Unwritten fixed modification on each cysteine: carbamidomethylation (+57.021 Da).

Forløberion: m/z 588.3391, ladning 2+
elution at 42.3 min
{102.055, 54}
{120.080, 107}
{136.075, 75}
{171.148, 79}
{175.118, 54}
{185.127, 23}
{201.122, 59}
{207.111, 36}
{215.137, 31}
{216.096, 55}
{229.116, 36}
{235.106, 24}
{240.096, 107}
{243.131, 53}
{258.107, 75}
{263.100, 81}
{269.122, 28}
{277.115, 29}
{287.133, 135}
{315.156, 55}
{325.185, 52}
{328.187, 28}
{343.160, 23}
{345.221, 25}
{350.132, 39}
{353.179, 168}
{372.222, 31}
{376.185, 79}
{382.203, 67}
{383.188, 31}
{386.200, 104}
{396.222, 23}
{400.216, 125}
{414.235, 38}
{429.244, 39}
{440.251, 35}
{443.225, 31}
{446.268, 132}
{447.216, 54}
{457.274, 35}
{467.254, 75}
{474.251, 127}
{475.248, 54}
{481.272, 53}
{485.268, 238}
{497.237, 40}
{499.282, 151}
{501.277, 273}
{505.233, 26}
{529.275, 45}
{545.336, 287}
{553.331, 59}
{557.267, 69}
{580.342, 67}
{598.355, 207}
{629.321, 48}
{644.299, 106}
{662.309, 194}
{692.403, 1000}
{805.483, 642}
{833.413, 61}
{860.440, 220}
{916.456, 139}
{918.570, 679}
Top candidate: EQLLFVTGLR [99%]
Molecular formula: C54H90N14O15
Precursor mass error: -6.3 ppm
Intensity explained: 47%
Measured neutral mass: 1174.664 Da
Fragment assignments:
* 102.06 = a1+
* 120.08 = imm F
* 175.12 = y1+
* 201.12 = VT internal
* 240.10 = b2-H2O+
* 258.11 = b2+
* 345.22 = y3+
* 353.18 = b3-H2O+
* 429.24 = y4-NH3+
* 446.27 = y4+
* 545.34 = y5+
* 692.40 = y6+
* 805.48 = y7+
* 918.57 = y8+

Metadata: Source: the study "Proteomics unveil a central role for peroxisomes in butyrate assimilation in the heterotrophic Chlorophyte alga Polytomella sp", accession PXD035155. Sample source (organism): Polytomella sp. SAG 198.80. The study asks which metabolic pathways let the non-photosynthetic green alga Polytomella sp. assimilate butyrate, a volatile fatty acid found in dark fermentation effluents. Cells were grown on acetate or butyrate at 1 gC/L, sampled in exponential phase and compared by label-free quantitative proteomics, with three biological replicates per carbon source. Total cell proteins stacked in 12% SDS-PAGE, in-gel trypsin digestion; nanoLC-MS/MS on Ultimate 3000 RSLCnano with C18 column (80 min gradient) and Q Exactive HF; label-free MS1 quantification. Recorded for this sample: strain: SAG 198.80; material: cells; medium: HAP medium with acetate (1 gC/L); time: exponential growth phase. Protein digestion was performed with trypsin. Instrument used: Q Exactive HF.